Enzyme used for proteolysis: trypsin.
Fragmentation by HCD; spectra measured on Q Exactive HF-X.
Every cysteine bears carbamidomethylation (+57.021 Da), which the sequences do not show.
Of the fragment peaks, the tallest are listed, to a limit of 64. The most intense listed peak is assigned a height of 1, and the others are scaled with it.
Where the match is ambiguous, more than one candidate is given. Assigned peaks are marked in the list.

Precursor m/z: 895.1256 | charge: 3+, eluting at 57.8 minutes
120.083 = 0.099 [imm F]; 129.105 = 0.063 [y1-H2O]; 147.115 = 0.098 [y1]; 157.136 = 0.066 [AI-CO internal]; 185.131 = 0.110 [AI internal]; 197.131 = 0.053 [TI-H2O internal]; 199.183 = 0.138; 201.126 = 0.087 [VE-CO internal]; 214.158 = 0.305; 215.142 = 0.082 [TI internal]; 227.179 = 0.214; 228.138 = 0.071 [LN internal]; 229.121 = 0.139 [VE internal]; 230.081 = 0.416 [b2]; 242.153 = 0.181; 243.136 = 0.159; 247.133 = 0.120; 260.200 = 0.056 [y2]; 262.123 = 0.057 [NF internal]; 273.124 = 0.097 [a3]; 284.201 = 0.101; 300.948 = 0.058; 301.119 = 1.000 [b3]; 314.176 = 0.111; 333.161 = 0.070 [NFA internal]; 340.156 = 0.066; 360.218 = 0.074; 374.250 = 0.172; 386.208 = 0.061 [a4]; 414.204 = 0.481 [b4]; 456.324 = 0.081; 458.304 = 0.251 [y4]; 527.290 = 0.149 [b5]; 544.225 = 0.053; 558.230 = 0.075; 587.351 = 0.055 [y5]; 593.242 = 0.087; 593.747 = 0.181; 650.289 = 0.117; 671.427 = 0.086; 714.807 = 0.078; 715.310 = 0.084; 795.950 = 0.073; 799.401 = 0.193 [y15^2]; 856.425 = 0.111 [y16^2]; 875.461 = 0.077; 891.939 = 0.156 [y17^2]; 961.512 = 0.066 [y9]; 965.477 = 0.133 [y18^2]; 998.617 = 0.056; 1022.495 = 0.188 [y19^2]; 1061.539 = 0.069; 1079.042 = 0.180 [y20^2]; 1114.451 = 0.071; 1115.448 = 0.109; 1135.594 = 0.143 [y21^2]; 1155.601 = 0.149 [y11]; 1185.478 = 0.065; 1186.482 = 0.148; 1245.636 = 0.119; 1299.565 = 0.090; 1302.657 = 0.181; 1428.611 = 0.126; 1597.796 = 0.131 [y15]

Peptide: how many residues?
Peptide length = 25 residues.

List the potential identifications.
NDAIILNFANPDMVGHSGMVEPTIK
Certainty: 99%
Likely co-fragmented peptide: LIFIGPSPEAISQMGTK [z=2] - b2 227.179, b3 374.250, y10 1061.539, y12 1245.636, y13 1302.657